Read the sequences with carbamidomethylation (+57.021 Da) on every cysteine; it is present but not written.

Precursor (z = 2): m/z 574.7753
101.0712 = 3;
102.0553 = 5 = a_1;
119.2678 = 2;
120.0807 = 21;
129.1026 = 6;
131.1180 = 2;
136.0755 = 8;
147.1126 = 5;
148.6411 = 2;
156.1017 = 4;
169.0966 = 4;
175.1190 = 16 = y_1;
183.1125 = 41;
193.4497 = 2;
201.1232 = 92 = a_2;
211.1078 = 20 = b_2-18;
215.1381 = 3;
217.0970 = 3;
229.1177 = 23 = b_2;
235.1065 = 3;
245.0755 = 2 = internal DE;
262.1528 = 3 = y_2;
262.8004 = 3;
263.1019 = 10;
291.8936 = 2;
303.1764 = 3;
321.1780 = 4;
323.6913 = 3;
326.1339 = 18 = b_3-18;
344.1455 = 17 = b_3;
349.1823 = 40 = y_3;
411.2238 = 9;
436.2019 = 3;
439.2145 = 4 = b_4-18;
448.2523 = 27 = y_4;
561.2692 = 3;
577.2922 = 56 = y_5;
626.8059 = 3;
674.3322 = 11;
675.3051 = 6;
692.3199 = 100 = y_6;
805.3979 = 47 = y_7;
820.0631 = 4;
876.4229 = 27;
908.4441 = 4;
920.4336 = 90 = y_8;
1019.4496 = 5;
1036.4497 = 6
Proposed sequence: EVDLDEVSSR
How sure: near certain
Alternative assignments: none in contention
Modified residues: none
Chemical formula: C46H77N13O21
Monoisotopic mass: 1147.5357 Da
Error: +0.3 ppm
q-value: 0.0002
Taxon: Drosophila melanogaster
Order not fixed by the main ion series: E1-V2

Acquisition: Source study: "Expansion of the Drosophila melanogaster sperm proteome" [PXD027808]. The sample was obtained from Drosophila melanogaster. The sample: strain: w1118; material: sperm from seminal vesicles; time: 7 days old; medium: cornmeal medium. Digestion was done with trypsin. Acquired on Q Exactive.